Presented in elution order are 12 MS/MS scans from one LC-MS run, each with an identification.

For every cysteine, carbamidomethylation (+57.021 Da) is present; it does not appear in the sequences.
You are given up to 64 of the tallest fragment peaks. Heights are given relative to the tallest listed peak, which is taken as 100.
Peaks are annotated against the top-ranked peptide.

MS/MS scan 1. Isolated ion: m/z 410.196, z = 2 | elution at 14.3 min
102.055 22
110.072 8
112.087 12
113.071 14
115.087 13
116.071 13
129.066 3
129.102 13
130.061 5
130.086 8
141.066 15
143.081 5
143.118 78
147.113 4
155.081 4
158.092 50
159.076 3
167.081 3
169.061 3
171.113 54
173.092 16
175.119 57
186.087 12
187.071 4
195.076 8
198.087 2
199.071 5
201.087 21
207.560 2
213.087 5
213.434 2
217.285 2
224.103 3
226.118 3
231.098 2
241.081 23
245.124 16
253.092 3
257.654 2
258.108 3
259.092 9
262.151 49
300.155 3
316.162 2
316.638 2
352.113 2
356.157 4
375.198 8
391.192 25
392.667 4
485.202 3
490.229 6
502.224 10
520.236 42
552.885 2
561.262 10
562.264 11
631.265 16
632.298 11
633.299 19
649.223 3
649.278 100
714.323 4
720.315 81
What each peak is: 175.119 y(1), 262.151 y(2), 391.192 y(3), 520.236 y(4), 649.278 y(5), 720.315 y(6), 171.113 b(2), 300.155 b(3), 158.092 y(1)-NH3, 245.124 y(2)-NH3, 502.224 y(4)-H2O, 631.265 y(5)-H2O, 143.118 a(2), 173.092 internal AE-CO, 201.087 internal AE, 231.098 internal EE-CO, 241.081 internal EE-H2O, 259.092 internal EE, 102.055 Imm-E, 112.087 Imm-R-NH3
Potential peptides:
1. VAEEESR, confident
Looks chimeric with: NAAADAER (2+), giving 186.087 b(2), 375.198 y(3), 490.229 y(4), 561.262 y(5), 632.298 y(6)

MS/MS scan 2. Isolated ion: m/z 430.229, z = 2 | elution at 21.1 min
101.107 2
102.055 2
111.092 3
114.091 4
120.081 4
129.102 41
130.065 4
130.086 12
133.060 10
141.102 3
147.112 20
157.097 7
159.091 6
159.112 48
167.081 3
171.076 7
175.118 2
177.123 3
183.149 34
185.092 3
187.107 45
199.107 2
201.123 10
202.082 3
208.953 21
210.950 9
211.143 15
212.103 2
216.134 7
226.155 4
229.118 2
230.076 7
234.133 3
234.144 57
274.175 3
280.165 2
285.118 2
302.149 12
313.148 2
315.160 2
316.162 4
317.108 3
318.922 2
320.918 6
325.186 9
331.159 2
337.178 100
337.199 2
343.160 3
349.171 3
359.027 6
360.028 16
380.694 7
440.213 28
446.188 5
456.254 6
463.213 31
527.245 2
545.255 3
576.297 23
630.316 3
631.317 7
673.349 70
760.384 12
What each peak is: 147.112 y(1), 234.144 y(2), 349.171 y(3), 463.213 y(4), 576.297 y(5), 673.349 y(6), 337.178 y(6)^2+, 760.384 y(7), 380.694 y(7)^2+, 187.107 b(2), 129.102 y(1)-H2O, 130.086 y(1)-NH3, 216.134 y(2)-H2O, 331.159 y(3)-H2O, 446.188 y(4)-NH3, 159.112 a(2), 157.097 internal SP-CO, 167.081 internal SP-H2O, 183.149 internal PI-CO, 185.092 internal SP, 202.082 internal ND-CO, 211.143 internal PI, 230.076 internal ND, 317.108 internal NDS, 325.186 internal PIN, 343.160 internal IND, 440.213 internal PIND, 527.245 internal PINDS, 101.107 Imm-K
Potential peptides:
1. VSPINDSK, confident

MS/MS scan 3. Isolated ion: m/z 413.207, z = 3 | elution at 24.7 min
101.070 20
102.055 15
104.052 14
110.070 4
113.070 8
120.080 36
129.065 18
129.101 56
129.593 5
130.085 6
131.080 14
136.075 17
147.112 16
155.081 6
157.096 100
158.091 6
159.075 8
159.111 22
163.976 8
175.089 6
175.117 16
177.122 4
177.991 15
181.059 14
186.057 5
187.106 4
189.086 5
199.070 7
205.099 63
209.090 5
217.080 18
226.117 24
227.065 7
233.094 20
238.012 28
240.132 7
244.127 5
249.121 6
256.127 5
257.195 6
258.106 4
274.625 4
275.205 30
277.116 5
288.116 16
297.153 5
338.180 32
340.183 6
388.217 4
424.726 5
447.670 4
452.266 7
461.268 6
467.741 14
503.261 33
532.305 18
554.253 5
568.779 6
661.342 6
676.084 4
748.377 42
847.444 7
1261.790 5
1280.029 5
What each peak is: 147.112 y(1), 275.205 y(2), 461.268 y(4), 532.305 y(5), 661.342 y(6), 748.377 y(7), 847.444 y(8), 467.741 y(9)^2+, 503.261 y(10)^2+, 568.779 y(11)^2+, 233.094 b(2), 129.101 y(1)-H2O, 130.085 y(1)-NH3, 257.195 y(2)-H2O, 129.593 y(2)-NH3^2+, 187.106 y(3)-NH3^2+, 205.099 a(2), 258.106 internal AAD, 288.116 internal SEA, 102.055 Imm-E, 104.052 Imm-M
Potential peptides:
1. TMASVSEAADKK, confident

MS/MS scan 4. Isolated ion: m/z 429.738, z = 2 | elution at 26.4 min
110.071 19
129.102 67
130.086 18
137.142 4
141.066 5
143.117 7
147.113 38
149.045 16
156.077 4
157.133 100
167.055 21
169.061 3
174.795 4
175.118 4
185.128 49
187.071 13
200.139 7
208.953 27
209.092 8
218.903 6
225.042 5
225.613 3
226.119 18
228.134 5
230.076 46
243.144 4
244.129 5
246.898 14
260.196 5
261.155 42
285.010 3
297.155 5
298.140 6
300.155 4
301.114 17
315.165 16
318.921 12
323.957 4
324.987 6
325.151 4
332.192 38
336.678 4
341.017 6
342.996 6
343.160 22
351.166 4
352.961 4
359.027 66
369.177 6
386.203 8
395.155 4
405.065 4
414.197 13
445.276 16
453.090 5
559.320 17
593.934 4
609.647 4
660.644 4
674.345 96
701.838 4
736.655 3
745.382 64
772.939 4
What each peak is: 147.113 y(1), 261.155 y(2), 332.192 y(3), 445.276 y(4), 559.320 y(5), 674.345 y(6), 745.382 y(7), 185.128 b(2), 300.155 b(3), 414.197 b(4), 129.102 y(1)-H2O, 130.086 y(1)-NH3, 243.144 y(2)-H2O, 244.129 y(2)-NH3, 315.165 y(3)-NH3, 157.133 a(2), 386.203 a(4), 187.071 internal AD, 200.139 internal NI-CO, 228.134 internal NI, 230.076 internal DN, 301.114 internal ADN, 343.160 internal DNI
Potential peptides:
1. LADNIANK, confident

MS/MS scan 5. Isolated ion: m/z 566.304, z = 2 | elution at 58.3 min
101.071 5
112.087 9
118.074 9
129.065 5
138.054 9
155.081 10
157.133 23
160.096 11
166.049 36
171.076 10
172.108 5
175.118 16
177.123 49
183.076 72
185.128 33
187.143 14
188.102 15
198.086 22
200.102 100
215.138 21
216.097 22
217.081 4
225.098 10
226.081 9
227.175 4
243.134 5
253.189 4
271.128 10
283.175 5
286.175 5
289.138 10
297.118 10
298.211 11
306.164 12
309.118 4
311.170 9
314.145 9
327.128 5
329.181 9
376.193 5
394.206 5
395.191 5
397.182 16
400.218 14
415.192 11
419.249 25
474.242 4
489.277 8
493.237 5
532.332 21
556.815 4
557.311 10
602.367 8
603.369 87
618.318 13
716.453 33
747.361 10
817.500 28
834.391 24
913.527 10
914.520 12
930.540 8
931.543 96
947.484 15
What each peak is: 175.118 y(1), 376.193 y(4), 489.277 y(5), 618.318 y(6), 747.361 y(7), 834.391 y(8), 947.484 y(9), 474.242 y(9)^2+, 185.128 b(2), 298.211 b(3), 157.133 a(2), 112.087 Imm-R-NH3
Potential peptides:
1. LALSEELSGGR, probable

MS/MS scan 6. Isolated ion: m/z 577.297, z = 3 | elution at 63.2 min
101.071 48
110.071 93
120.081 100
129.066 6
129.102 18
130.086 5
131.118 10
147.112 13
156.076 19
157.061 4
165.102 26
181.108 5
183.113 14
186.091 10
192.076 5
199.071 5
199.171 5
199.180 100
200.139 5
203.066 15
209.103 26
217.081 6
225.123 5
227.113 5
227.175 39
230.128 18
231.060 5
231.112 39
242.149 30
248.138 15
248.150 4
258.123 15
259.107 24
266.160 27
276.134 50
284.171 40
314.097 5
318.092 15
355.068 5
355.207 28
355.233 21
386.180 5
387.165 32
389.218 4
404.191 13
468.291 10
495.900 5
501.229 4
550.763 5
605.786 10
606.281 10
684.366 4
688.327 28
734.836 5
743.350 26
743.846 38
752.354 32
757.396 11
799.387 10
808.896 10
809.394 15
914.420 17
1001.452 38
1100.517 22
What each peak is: 147.112 y(1), 284.171 y(2), 355.207 y(3), 468.291 y(4), 684.366 y(6), 799.387 y(7), 914.420 y(8), 1001.452 y(9), 501.229 y(9)^2+, 1100.517 y(10), 550.763 y(10)^2+, 688.327 y(12)^2+, 752.354 y(13)^2+, 808.896 y(14)^2+, 227.175 b(2), 355.233 b(3), 129.102 y(1)-H2O, 130.086 y(1)-NH3, 266.160 y(2)-H2O, 605.786 y(11)-H2O^2+, 606.281 y(11)-NH3^2+, 743.350 y(13)-H2O^2+, 743.846 y(13)-NH3^2+, 199.180 a(2), 181.108 internal AH-CO, 199.071 internal SE-H2O, 203.066 internal SD, 209.103 internal AH, 217.081 internal SE, 231.060 internal DD, 242.149 internal LQ, 248.138 internal QF-CO, 276.134 internal QF, 318.092 internal SDD, 389.218 internal LQF, 404.191 internal QFQ, 101.071 Imm-Q, 110.071 Imm-H, 120.081 Imm-F, 809.394 y(14)^2+ 13C
Potential peptides:
1. ILQFQVSDDSEIAHK, confident

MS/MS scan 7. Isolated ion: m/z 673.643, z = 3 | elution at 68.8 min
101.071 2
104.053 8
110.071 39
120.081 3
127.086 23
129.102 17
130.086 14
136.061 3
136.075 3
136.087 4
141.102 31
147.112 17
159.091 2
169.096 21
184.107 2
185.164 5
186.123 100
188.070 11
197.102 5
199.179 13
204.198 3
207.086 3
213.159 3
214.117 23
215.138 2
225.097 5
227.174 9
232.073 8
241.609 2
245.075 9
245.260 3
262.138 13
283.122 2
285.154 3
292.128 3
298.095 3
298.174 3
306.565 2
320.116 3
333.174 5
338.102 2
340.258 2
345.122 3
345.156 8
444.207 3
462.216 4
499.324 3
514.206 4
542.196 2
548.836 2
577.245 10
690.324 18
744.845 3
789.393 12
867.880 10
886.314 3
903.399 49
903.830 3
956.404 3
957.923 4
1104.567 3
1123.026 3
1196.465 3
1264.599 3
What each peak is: 147.112 y(1), 262.138 y(2), 333.174 y(3), 462.216 y(4), 577.245 y(5), 690.324 y(6), 789.393 y(7), 1104.567 y(10), 1264.599 y(11), 744.845 y(13)^2+, 867.880 y(15)^2+, 903.399 y(16)^2+, 214.117 b(2), 285.154 b(3), 129.102 y(1)-H2O, 130.086 y(1)-NH3, 444.207 y(4)-H2O, 186.123 a(2), 185.164 internal LV-CO, 197.102 internal SH-CO, 207.086 internal SH-H2O, 213.159 internal LV, 215.138 internal TL, 225.097 internal SH, 245.075 internal DE, 298.095 internal HC, 104.053 Imm-M, 110.071 Imm-H
Potential peptides:
1. NVADMSHCTTLVLDEADK, confident

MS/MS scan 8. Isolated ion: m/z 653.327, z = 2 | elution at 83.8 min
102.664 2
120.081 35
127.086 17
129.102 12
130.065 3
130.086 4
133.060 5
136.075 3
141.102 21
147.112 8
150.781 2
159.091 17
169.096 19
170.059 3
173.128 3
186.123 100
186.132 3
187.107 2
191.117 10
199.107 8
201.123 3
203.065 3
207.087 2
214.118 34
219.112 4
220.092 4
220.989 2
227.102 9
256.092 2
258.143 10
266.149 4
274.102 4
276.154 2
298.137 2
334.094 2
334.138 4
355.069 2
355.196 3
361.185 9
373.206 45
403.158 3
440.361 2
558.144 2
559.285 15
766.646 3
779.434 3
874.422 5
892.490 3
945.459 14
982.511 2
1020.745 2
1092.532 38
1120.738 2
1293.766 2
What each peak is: 147.112 y(1), 276.154 y(2), 373.206 y(3), 559.285 y(4), 874.422 y(7), 945.459 y(8), 1092.532 y(9), 214.118 b(2), 361.185 b(3), 129.102 y(1)-H2O, 130.086 y(1)-NH3, 258.143 y(2)-H2O, 355.196 y(3)-H2O, 186.123 a(2), 173.128 internal SI-CO, 191.117 internal FA-CO, 199.107 internal PE-CO, 201.123 internal SI, 203.065 internal DS, 219.112 internal FA, 227.102 internal PE, 256.092 internal ADS-H2O, 274.102 internal ADS, 334.138 internal FAD, 120.081 Imm-F, 159.091 Imm-W
Potential peptides:
1. NVFADSIWPEK, confident

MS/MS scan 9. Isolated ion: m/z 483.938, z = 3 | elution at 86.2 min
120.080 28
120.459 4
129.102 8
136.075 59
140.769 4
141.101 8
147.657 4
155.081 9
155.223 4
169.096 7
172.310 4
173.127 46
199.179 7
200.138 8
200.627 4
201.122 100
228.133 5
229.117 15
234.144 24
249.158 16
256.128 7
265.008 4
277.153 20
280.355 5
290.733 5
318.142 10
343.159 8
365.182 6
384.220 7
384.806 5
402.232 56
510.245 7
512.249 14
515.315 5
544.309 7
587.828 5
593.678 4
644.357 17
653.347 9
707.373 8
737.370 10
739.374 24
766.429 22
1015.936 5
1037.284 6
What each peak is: 234.144 y(2), 402.232 y(4), 515.315 y(5), 644.357 y(6), 277.153 b(2), 544.309 b(5), 707.373 b(6), 129.102 y(1)-H2O, 384.220 y(4)-H2O, 249.158 a(2), 256.128 internal PAS, 318.142 internal PGY, 136.075 Imm-Y
Potential peptides:
1. IYLPGYVEIPASK, confident

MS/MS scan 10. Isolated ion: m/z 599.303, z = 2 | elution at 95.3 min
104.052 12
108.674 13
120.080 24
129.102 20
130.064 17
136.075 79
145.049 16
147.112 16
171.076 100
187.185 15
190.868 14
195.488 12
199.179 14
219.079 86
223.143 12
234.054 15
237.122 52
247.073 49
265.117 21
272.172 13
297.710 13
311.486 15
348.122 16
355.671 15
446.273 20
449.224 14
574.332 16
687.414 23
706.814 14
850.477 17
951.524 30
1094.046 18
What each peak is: 147.112 y(1), 446.273 y(3), 574.332 y(4), 687.414 y(5), 850.477 y(6), 951.524 y(7), 247.073 b(2), 348.122 b(3), 129.102 y(1)-H2O, 219.079 a(2), 237.122 internal TY-CO, 265.117 internal TY, 104.052 Imm-M, 136.075 Imm-Y
Potential peptides:
1. DMTYIQWLK, confident

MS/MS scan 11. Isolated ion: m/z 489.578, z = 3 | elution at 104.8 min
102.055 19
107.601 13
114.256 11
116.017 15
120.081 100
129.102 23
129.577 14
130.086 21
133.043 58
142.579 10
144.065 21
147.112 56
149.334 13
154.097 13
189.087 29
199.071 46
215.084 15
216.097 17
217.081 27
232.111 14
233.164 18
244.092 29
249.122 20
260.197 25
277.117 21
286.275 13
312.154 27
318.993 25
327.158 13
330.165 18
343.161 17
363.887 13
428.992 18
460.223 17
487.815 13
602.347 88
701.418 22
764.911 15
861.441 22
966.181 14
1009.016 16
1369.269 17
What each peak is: 147.112 y(1), 260.197 y(2), 602.347 y(5), 701.418 y(6), 861.441 y(7), 217.081 b(2), 330.165 b(3), 129.102 y(1)-H2O, 130.086 y(1)-NH3, 199.071 b(2)-H2O, 312.154 b(3)-H2O, 189.087 a(2), 216.097 internal NE-CO, 244.092 internal NE, 249.122 internal FE-CO, 277.117 internal FE, 343.161 internal VNE, 102.055 Imm-E, 120.081 Imm-F, 133.043 Imm-C(cam)
Potential peptides:
1. DTLFECVNEVLK, confident

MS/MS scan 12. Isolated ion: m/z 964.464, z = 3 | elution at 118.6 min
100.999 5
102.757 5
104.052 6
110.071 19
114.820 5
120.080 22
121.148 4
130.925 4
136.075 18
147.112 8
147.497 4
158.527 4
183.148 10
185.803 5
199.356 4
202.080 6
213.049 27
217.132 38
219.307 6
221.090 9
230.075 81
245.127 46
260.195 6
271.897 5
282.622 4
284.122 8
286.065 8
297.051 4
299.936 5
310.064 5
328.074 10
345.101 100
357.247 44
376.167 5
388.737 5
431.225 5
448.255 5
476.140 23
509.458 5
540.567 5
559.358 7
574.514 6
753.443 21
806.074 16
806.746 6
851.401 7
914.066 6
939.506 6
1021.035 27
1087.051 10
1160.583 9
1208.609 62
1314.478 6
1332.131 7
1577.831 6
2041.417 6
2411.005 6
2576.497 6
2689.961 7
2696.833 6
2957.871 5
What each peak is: 147.112 y(1), 260.195 y(2), 357.247 y(3), 753.443 y(7), 939.506 y(19)^2+, 1021.035 y(20)^2+, 1208.609 y(23)^2+, 230.075 b(2), 345.101 b(3), 476.140 b(4), 213.049 b(2)-NH3, 328.074 b(3)-NH3, 202.080 a(2), 217.132 internal PF-CO, 221.090 internal YG, 245.127 internal PF, 284.122 internal PDA, 376.167 internal MPF, 104.052 Imm-M, 110.071 Imm-H, 120.080 Imm-F, 136.075 Imm-Y
Potential peptides:
1. NDDMPFMYGALAVEGVGFSHPDAIPLK, probable

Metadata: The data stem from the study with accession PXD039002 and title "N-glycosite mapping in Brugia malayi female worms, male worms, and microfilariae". The sample was sourced from Brugia malayi. Recorded for this sample: material: whole worms; time: adult female; treatment: PNGase F deglycosylation in 18O water; extract: total tryptic peptides (no enrichment). Digestion protease: trypsin. Run on Q Exactive, fragmented with HCD.